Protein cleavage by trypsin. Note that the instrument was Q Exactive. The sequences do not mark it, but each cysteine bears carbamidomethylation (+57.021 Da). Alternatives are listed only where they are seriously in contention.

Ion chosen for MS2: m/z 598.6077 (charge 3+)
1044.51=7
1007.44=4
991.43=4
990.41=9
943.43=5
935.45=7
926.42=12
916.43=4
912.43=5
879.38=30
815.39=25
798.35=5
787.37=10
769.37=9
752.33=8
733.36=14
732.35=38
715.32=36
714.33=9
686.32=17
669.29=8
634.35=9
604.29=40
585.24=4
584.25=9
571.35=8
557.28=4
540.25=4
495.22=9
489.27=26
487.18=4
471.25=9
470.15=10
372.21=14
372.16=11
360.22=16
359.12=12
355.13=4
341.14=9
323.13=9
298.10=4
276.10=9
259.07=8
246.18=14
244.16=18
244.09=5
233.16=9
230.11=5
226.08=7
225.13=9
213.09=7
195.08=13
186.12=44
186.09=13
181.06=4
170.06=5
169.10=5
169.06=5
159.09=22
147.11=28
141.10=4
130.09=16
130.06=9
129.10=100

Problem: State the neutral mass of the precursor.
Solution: M = (m/z − 1.00728) × 3 = 1792.801 Da.

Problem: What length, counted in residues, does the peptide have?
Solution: Length: 15 residues.

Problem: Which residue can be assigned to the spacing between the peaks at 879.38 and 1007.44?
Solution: It works out to 128.06, which fits glutamine (Q) (residue mass 128.06).

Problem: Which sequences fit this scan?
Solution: GKWGQETQM(+15.99)QDENVK
Match confidence: 99%
Other possibilities: none close

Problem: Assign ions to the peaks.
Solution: 147.11 -> y1 | 246.18 -> y2 | 360.22 -> y3 | 489.27 -> y4 | 604.29 -> y5 | 732.35 -> y6 | 879.38 -> y7 | 1007.44 -> y8 | 186.12 -> b2 | 372.21 -> b3 | 557.28 -> b5 | 686.32 -> b6 | 787.37 -> b7 | 129.10 -> y1-H2O | 130.09 -> y1-NH3 | 471.25 -> y4-H2O | 714.33 -> y6-H2O | 715.32 -> y6-NH3 | 815.39 -> y7-CH4SO | 990.41 -> y8-NH3 | 495.22 -> y8-H2O++ | 169.10 -> b2-NH3 | 540.25 -> b5-NH3 | 669.29 -> b6-NH3 | 769.37 -> b7-H2O | 186.09 -> GQ internal | 230.11 -> TQ internal | 244.09 -> QD internal | 276.10 -> QM(+15.99) internal | 359.12 -> DEN internal | 372.16 -> WGQ internal | 159.09 -> immonium W

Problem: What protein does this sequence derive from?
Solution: Galectin (MEDL_20561, A0A8S3RA59), residues 102 to 116.